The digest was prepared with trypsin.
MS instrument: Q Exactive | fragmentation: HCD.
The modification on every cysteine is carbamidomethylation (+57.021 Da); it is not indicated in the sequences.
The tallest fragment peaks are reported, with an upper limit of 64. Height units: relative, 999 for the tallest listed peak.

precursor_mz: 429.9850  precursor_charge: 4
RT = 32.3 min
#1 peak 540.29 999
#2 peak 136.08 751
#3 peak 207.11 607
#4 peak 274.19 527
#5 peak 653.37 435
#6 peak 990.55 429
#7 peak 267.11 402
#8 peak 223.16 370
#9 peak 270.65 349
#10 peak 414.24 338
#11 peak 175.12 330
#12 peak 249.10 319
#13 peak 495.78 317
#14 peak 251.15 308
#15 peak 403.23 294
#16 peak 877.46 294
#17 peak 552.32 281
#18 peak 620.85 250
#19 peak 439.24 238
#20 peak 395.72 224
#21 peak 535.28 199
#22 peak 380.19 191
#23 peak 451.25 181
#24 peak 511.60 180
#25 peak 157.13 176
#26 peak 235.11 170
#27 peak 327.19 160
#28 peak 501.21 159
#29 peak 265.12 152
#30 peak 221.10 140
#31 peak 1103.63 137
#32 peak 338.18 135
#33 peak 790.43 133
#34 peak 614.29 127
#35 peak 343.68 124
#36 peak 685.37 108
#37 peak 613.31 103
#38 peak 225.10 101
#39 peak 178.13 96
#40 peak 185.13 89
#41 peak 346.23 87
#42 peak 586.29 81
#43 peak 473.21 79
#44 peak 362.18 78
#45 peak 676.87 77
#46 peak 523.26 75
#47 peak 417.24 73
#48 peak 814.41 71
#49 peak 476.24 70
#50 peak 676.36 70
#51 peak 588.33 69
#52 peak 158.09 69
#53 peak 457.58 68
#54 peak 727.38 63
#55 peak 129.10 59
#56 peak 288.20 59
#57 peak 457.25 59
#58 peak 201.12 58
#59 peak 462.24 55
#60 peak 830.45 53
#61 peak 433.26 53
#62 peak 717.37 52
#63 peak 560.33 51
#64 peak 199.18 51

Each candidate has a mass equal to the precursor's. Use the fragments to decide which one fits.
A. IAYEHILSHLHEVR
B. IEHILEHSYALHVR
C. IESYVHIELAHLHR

A; IAYEHILSHLHEVR. Count the b and y ions that match: 24 for A, 4 for B and 2 for C.

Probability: 0.99
Peaks accounted for: {"Y immonium": 136.08, "a2": 157.13, "y1-NH3": 158.09, "y1": 175.12, "b2": 185.13, "int. LS": 201.12, "int. AY-CO": 207.11, "int. HI-CO": 223.16, "int. SH": 225.10, "int. AY": 235.11, "int. EH-H2O": 249.10, "int. HI": 251.15, "int. EH": 267.11, "y4 2+": 270.65, "y2": 274.19, "y5 2+": 327.19, "int. LSH": 338.18, "int. EHI-H2O": 362.18, "int. EHI": 380.19, "y6 2+": 395.72, "y3": 403.23, "y10 3+": 414.24, "y7 2+": 439.24, "y11 3+": 457.25, "y11 3+ isotope": 457.58, "y8 2+": 495.78, "int. AYEH": 501.21, "y12 3+": 511.60, "y4-NH3": 523.26, "y13 3+": 535.28, "y4": 540.29, "y9 2+": 552.32, "a5": 586.29, "b5": 614.29, "y10 2+": 620.85, "y5": 653.37, "y11-H2O 2+": 676.36, "y11-H2O 2+ isotope": 676.87, "y11 2+": 685.37, "b6": 727.38, "y6": 790.43, "y7": 877.46, "y8": 990.55, "y9": 1103.63}